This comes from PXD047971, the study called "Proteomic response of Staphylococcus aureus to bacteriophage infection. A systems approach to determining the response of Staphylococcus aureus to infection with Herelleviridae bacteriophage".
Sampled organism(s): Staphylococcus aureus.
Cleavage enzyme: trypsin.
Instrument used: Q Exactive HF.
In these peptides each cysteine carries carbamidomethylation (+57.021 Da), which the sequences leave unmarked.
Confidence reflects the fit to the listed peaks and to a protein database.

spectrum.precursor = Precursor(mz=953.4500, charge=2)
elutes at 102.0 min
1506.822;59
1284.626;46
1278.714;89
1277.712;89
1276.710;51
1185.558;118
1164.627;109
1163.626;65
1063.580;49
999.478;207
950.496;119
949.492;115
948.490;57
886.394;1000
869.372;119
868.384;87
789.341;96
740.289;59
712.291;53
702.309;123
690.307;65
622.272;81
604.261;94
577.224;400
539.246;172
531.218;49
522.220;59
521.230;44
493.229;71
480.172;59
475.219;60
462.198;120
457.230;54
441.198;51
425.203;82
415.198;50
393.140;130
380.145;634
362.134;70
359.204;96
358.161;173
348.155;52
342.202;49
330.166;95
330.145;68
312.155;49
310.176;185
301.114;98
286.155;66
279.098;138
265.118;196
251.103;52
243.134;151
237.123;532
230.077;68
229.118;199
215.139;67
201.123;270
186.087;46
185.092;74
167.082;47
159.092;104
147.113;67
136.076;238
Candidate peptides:
#1 TYDIEVWLPSYNDYK | 0.50
#2 TYDLEVWLPSYNDYK | 0.50
I/L variants: identical fragment masses.
Fragment assignments (top candidate): [(147.113, "y1 +K"), (310.176, "y2 +Y"), (425.203, "y3 +D"), (539.246, "y4 +N"), (702.309, "y5 +Y"), (789.341, "y6 +S"), (886.394, "y7 +P"), (999.478, "y8 +L"), (1185.558, "y9 +W"), (1284.626, "y10 +V"), (265.118, "b2 +TY"), (380.145, "b3 +D"), (493.229, "b4 +I"), (622.272, "b5 +E"), (522.220, "y4-NH3"), (868.384, "y7-H2O"), (869.372, "y7-NH3"), (362.134, "b3-H2O"), (475.219, "b4-H2O"), (604.261, "b5-H2O"), (237.123, "a2"), (167.082, "internal-PS-H2O"), (185.092, "internal-PS"), (201.123, "internal-DI-CO"), (215.139, "internal-IE-CO"), (229.118, "internal-DI"), (230.077, "internal-ND"), (243.134, "internal-IE"), (251.103, "internal-SY"), (279.098, "internal-YD"), (286.155, "internal-VW"), (330.145, "internal-PSY-H2O"), (342.202, "internal-IEV"), (348.155, "internal-PSY"), (358.161, "internal-DIE"), (393.140, "internal-YND"), (415.198, "internal-EVW"), (457.230, "internal-DIEV"), (462.198, "internal-PSYN"), (480.172, "internal-SYND"), (577.224, "internal-PSYND"), (740.289, "internal-PSYNDY"), (136.076, "imm(Y)"), (159.092, "imm(W)")]